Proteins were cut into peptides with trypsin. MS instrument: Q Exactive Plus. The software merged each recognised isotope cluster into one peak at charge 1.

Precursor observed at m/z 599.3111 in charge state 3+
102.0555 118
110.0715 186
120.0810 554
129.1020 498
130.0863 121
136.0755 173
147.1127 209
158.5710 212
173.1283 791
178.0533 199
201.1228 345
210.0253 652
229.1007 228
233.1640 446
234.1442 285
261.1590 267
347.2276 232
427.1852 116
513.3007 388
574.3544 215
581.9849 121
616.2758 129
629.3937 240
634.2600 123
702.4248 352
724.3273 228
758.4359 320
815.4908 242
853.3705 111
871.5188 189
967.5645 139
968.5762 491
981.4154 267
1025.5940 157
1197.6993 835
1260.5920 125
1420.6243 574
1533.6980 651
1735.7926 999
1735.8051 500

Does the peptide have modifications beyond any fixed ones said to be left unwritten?
No, none to report.

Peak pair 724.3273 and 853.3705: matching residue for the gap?
The gap comes to 129.0432. The residue that fits is glutamate (E), residue mass 129.0426.

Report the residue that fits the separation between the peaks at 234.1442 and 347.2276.
They sit 113.0834 apart, and that matches leucine or isoleucine (L/I) (residue mass 113.0841).

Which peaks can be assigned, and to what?
147.1127 y1+ | 234.1442 y2+ | 347.2276 y3+ | 574.3544 y5+ | 702.4248 y6+ | 815.4908 y7+ | 724.3273 b7+ | 853.3705 b8+ | 427.1852 b8++ | 981.4154 b9+ | 129.1020 y1-H2O+ | 130.0863 y1-NH3+ | 102.0555 immonium E | 110.0715 immonium H

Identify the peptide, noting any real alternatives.
LGHAETDEQLQNIISK [confident, 99%]

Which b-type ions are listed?
b7, b8 and b9.

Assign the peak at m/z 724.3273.
m/z 724.3273, ion b7+, the first 7 residues (LGHAETD), charge 1+.